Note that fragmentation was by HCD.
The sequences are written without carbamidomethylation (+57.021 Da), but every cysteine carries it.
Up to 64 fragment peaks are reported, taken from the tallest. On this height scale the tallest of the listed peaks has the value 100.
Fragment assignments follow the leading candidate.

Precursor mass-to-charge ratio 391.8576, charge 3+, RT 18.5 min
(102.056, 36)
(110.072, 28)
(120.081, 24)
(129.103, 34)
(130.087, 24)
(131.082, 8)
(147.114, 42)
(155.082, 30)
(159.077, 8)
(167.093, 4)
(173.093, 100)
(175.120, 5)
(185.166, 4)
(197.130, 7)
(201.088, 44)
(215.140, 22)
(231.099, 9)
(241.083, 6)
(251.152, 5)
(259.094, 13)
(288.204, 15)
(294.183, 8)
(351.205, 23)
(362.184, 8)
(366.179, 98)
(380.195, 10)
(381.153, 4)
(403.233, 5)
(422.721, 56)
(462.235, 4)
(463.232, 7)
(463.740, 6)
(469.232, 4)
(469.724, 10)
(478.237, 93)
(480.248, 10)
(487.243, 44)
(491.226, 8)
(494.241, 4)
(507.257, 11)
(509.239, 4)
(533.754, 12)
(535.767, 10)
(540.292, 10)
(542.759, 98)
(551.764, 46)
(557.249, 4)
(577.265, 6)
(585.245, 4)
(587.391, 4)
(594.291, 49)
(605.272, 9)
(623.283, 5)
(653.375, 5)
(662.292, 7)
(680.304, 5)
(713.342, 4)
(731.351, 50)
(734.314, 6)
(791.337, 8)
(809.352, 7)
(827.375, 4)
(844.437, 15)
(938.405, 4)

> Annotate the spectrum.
{"Imm-E": 102.056, "Imm-H": 110.072, "Imm-F": 120.081, "y1-H2O": 129.103, "y1-NH3": 130.087, "y1": 147.114, "a2": 173.093, "b2": 201.088, "EQ(deam)-CO internal": 231.099, "EQ(deam)-H2O internal": 241.083, "LH internal": 251.152, "EQ(deam) internal": 259.094, "y2": 294.183, "y3": 351.205, "y6++": 366.179, "Q(deam)LH internal": 380.195, "HNE internal": 381.153, "y7++": 422.721, "y4-H2O": 462.235, "y8-H2O++": 478.237, "y4": 480.248, "y8++": 487.243, "Q(deam)LHN internal": 494.241, "EQ(deam)LH internal": 509.239, "y9-H2O++": 542.759, "y9++": 551.764, "y5-NH3": 577.265, "y5": 594.291, "y6-H2O": 713.342, "y6": 731.351, "y7": 844.437}

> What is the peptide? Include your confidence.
{"AEQ(deam)LHNEGFK": 0.99}

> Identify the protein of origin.
Carbamoyl-phosphate synthase [ammonia], mitochondrial (CPS1, P31327), residues 1378 to 1387.